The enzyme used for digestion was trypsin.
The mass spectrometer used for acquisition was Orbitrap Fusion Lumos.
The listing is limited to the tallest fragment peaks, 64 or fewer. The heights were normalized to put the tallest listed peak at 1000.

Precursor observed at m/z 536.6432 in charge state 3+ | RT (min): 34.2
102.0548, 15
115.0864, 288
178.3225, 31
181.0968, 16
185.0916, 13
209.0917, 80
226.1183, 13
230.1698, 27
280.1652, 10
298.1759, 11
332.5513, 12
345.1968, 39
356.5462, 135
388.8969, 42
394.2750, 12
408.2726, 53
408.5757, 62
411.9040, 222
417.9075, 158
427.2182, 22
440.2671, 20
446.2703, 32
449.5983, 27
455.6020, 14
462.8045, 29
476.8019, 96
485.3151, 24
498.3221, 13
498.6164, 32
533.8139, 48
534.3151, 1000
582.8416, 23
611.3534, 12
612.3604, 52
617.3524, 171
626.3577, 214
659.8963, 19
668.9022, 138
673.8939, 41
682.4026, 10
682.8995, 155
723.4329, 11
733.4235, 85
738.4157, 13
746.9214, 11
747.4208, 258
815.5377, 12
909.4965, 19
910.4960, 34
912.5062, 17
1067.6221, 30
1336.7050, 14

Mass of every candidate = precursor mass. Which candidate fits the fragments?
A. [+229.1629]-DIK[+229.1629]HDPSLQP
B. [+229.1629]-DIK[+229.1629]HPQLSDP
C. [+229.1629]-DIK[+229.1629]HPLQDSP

Answer: A
Matched fragment ions of the b and y series: 10 for A, 5 for B and 5 for C.

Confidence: 99%
Fragment ions: 185.09 (PS internal); 226.12 (y2-18); 230.17 (whole tag); 280.17 (PSL-18 internal); 298.18 (PSL internal); 345.20 (b1); 408.27 (b3^2); 427.22 (y4-17); 440.27 (b2-18); 476.80 (b4^2); 534.32 (b5^2); 582.84 (b6^2); 617.35 (b7-18^2); 626.36 (b7^2); 673.89 (b8-18^2); 682.90 (b8^2); 723.43 (IK[+229.1629]HD internal); 738.42 (b9-17^2); 746.92 (b9^2); 815.54 (b3); 1067.62 (b5)